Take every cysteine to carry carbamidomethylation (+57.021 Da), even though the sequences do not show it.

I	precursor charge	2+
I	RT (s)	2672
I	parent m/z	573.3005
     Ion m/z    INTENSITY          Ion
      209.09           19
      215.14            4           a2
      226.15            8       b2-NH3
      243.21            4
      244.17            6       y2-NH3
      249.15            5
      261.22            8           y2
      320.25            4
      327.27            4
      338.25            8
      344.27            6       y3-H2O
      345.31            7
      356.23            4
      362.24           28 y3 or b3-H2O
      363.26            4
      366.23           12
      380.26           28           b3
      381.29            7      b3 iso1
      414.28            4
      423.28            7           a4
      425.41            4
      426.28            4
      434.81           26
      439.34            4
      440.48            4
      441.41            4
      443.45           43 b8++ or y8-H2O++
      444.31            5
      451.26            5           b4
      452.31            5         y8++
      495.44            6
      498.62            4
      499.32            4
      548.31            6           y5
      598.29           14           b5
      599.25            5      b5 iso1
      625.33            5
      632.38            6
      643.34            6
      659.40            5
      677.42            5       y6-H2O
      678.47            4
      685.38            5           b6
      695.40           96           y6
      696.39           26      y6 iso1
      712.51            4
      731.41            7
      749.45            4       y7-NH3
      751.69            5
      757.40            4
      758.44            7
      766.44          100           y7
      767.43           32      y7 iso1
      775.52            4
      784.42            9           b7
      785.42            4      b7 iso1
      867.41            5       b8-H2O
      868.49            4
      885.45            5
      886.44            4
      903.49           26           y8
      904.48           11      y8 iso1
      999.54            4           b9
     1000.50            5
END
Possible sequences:
* LEHAFSVTNK (99%)
Molecular formula: C51H80N14O16; Calculated monoisotopic mass: 1144.5877 Da; Share of listed intensity explained: 70%; Bonds covered: 8 of 9; Protein: Acyl-coenzyme A dehydrogenase (B9G79_08260, A0A1Z3N7Y6); Position in protein: 738-747

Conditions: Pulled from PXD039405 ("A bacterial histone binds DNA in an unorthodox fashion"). The sample: organism: Bdellovibrio bacteriovorus; material: cells; extract: sucrose gradient top fraction (soluble cytosolic proteins); method: LTQ Orbitrap Velos, CID, 120 min stepped gradient. Proteins were subjected to digestion with trypsin. These are CID spectra. Fragment m/z values are accurate only to about 0.5.